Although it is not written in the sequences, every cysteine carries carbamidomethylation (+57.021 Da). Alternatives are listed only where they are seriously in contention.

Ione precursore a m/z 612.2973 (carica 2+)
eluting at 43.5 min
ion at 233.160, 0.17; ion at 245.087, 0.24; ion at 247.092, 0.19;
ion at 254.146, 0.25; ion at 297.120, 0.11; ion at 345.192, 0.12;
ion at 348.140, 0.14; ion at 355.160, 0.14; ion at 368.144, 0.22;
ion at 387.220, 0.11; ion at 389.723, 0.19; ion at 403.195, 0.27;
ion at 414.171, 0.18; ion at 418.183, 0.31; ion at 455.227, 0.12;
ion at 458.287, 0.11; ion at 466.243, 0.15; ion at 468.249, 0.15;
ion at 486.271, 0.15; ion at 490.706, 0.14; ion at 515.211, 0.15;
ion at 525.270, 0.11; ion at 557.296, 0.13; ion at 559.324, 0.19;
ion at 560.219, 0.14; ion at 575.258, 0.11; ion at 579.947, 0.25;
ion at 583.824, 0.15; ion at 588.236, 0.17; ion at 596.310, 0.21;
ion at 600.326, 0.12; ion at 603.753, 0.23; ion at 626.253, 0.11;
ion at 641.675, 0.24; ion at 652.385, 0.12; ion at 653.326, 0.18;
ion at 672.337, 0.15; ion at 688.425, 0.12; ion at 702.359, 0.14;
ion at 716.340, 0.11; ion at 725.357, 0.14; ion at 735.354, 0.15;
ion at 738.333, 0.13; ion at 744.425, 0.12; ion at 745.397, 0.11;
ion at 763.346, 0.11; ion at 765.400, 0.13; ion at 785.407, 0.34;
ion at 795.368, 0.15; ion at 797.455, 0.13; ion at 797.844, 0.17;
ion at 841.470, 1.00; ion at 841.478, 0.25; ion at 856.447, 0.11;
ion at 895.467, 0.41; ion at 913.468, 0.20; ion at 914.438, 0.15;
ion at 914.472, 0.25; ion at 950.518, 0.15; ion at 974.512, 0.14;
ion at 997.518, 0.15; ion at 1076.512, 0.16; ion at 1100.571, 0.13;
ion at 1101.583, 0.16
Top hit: FLGPALDAAGYE [50%]
Neutral mass: 1222.580 Da
Annotated peaks:
* 895.47 = b(10)-H2O
* 785.41 = b(8)
* 368.14 = y(3)
* 913.47 = b(10)
* 233.16 = a(2)
* 1076.51 = y(11)
* 468.25 = b(5)-H2O
* 486.27 = b(5)
* 738.33 = y(7)
* 856.45 = b(9)

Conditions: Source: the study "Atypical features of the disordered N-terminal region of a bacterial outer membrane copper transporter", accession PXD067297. Species of origin: Caulobacter vibrioides NA1000. Recorded for this sample: strain: NA1000; medium: PYE. The digest was prepared with trypsin. For these measurements the instrument was timsTOF Pro.